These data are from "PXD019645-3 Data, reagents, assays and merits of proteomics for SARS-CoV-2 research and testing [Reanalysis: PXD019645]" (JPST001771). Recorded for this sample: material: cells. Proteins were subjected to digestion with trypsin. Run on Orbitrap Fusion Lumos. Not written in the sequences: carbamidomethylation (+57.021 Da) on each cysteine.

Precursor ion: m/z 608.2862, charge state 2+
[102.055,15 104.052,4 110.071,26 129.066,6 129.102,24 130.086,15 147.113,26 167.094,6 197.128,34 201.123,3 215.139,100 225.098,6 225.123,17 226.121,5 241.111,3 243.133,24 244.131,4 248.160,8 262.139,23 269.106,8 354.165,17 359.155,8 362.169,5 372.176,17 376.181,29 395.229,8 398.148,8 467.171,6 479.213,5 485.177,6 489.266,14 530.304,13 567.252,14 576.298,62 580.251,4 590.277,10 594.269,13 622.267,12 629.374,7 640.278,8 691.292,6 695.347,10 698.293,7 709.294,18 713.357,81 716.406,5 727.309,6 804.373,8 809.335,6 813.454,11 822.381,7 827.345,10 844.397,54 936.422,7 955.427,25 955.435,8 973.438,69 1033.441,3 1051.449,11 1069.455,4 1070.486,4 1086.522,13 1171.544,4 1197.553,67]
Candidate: EIEMHSINDK
Estimated probability: 99%
Modified residues: none | Chemical formula: C50H82N14O19S | Theoretical neutral mass: 1214.5601 Da | Precursor error: -1.9 ppm | Matched intensity: 74% | Bond coverage: 9 of 9 | Observed mass: 1214.558 Da
Peak labels: a1 102.055 | immonium M 104.052 | immonium H 110.071 | y1-H2O 129.102 | y1-NH3 130.086 | y1 147.113 | internal-SI 201.123 | a2 215.139 | internal-HS 225.098 | b2-H2O 225.123 | internal-MH-CO 241.111 | b2 243.133 | y2-H2O 244.131 | y2 262.139 | internal-MH 269.106 | b3-H2O 354.165 | y3-NH3 359.155 | b3 372.176 | y3 376.181 | internal-EMH 398.148 | internal-EMHS 485.177 | y4 489.266 | y5 576.298 | b5-H2O 622.267 | b5 640.278 | y6-H2O 695.347 | b6-H2O 709.294 | y6 713.357 | b6 727.309 | b7-H2O 822.381 | y7 844.397 | b8-H2O 936.422 | y8-H2O 955.427 | y8 973.438 | b9-H2O 1051.449 | b9 1069.455 | y9 1086.522